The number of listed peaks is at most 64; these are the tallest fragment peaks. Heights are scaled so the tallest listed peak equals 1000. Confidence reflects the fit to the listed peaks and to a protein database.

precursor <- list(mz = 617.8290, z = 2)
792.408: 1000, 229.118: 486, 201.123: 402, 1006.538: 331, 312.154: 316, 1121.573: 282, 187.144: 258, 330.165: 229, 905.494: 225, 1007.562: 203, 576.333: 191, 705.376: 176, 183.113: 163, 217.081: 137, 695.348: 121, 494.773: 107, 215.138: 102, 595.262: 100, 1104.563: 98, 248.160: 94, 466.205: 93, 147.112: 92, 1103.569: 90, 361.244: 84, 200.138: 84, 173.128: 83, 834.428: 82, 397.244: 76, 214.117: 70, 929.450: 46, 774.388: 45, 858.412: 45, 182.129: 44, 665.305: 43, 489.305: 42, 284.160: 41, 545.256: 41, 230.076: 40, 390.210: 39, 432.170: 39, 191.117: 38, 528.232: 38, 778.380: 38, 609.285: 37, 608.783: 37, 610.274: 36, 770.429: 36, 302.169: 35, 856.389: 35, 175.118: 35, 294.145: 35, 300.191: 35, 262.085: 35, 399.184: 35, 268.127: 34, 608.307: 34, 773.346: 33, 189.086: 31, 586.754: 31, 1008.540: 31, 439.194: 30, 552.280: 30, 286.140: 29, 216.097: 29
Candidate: IDTLSESQLTK [99%]
PTMs: none
Chemical formula: C52H91N13O21
Calculated monoisotopic mass: 1233.6452 Da
Protein: GTPase Obg (obg, Q6MGS5)
Species: Bdellovibrio bacteriovorus
Residues the ladder does not order: none
Peak assignments: 147.112 is y1, 248.160 is y2, 361.244 is y3, 489.305 is y4, 576.333 is y5, 705.376 is y6, 792.408 is y7, 905.494 is y8, 1006.538 is y9, 1121.573 is y10, 229.118 is b2, 330.165 is b3, 494.773 is y9-H2O^2+, 552.280 is y10-H2O^2+, 312.154 is b3-H2O, 201.123 is a2, 302.169 is a3, 187.144 is internal-TL-CO, 189.086 is internal-DT-CO, 215.138 is internal-TL, 216.097 is internal-SQ, 217.081 is internal-DT, 432.170 is internal-SESQ

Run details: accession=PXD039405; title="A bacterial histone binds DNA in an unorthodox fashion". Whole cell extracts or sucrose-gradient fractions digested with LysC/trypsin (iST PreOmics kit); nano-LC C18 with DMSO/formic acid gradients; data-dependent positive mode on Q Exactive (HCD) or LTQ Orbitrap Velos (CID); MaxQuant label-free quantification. The protease here was trypsin. Fragmentation method: HCD.